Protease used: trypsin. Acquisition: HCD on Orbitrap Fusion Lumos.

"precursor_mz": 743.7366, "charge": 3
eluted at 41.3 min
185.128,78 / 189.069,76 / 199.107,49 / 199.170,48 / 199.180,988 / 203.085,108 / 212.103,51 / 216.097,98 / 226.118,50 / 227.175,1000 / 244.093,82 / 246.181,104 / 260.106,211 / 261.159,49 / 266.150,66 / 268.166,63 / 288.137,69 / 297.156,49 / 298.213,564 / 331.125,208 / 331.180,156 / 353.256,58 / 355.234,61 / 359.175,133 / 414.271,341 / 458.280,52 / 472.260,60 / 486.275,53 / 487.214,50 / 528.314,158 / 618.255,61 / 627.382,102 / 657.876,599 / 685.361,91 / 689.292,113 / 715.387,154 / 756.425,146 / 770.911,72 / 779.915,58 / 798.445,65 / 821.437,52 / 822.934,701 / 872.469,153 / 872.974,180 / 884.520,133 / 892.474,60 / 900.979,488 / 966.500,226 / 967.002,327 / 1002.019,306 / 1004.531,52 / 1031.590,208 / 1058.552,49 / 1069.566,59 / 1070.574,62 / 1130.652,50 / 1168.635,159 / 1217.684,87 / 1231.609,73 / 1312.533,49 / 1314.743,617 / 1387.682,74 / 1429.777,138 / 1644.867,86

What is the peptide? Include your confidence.
LLAMGVSQDPSVFKEVNPAVK
Est. probability: 99%

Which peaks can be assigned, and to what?
int(LA) (185.128), int(MG) (189.069), a2 (199.180), int(AM) (203.085), int(NP) (212.103), int(SQ) (216.097), b2 (227.175), int(QD) (244.093), y2 (246.181), int(AMG) (260.106), int(PAV) (268.166), int(MGV) (288.137), b3 (298.213), int(SQD) (331.125), int(AMGV) (359.175), y4 (414.271), a5 (458.280), b5 (486.275), y5 (528.314), y6 (627.382), y12++ (657.876), y13++ (715.387), y7 (756.425), y14-NH3++ (770.911), y15++ (822.934), y16++ (872.469), y16++ isotope (872.974), y8 (884.520), y17-NH3++ (892.474), y17++ (900.979), y18++ (966.500), y18++ isotope (967.002), y19++ (1002.019), y9 (1031.590), y20++ (1058.552), y10 (1130.652), y11 (1217.684), y12 (1314.743), y13 (1429.777), y15 (1644.867)

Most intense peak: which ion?
That peak, m/z 227.175, is b2: the first 2 residues (LL), charge 1+.

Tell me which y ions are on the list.
y2, y4, y5, y6, y7, y8, y9, y10, y11, y12, y13, y15, y16, y17, y18, y19 and y20.